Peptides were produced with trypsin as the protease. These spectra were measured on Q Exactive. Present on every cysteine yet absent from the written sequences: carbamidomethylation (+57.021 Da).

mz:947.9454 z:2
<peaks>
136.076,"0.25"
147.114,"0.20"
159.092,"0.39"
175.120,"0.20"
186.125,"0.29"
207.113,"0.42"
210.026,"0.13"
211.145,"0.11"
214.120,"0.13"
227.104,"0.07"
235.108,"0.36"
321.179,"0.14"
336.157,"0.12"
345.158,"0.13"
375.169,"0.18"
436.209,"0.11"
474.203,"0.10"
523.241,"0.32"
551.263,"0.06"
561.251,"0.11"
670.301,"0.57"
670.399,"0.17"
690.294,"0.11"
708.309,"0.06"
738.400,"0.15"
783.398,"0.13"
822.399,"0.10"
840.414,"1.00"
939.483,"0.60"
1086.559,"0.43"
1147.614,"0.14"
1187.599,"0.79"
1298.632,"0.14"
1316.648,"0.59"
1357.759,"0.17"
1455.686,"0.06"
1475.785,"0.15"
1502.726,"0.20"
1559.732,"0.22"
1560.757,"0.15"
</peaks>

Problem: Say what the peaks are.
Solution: 840.41 (y8); 1187.60 (y11); 939.48 (y9); 1316.65 (y12); 670.30 (y6); 1086.56 (y10); 207.11 (a2); 159.09 (imm W); 235.11 (b2); 523.24 (y5); 1559.73 (y14); 147.11 (y1); 1502.73 (y13); 375.17 (b4-H2O); 1298.63 (y12-H2O); 321.18 (y3); 345.16 (internal TGW); 783.40 (y7); 336.16 (b3); 690.29 (b6-H2O); 436.21 (y4); 561.25 (b5-H2O); 474.20 (internal TGWE); 822.40 (y8-H2O); 708.31 (b6)

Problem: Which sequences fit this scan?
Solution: SFTGWETFVGIFSDSSK - 99%

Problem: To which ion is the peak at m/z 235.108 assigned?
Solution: The annotation at m/z 235.108 is b2, which stands for the first 2 residues (SF), charge 1+.

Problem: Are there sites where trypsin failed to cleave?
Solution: Zero.

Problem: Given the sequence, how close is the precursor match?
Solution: The error is -1.2 ppm, given a calculated m/z of 947.9465.

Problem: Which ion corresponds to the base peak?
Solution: That's y8 at m/z 840.414, in other words the last 8 residues (GIFSDSSK), charge 1+.